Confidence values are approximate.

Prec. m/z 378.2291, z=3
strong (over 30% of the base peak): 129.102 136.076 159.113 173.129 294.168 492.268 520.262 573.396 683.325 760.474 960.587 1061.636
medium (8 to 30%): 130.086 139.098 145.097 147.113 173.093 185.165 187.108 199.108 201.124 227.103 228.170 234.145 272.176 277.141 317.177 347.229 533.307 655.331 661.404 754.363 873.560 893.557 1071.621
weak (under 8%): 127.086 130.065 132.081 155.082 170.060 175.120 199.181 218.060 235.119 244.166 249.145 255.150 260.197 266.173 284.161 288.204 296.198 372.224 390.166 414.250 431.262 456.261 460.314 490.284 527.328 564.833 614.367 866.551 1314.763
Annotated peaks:
  129.102 y1-H2O
  130.086 y1-NH3
  145.097 a2
  147.113 y1
  155.082 b2-H2O
  173.093 b2
  234.145 y2
  347.229 y3
  372.224 precursor-H2O(3+)
  414.250 int(VKW)
  533.307 y4
  661.404 y5
  760.474 y6
  873.560 y7
  960.587 y8
  1061.636 y9
Top hit: ATSIVKWISK (secure)
Molecular formula: C53H89N13O14; Precursor error: +0.2 ppm; Bond coverage: 9 of 9; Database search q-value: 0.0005; Observed mass: 1131.665 Da

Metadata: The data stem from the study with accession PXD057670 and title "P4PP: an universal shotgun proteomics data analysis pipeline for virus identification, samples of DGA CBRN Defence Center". Conditions of this sample: strain: Vero; material: cell culture supernatant; extract: SP3 bead-based trypsin digest. Digested with trypsin. The instrument was Q Exactive.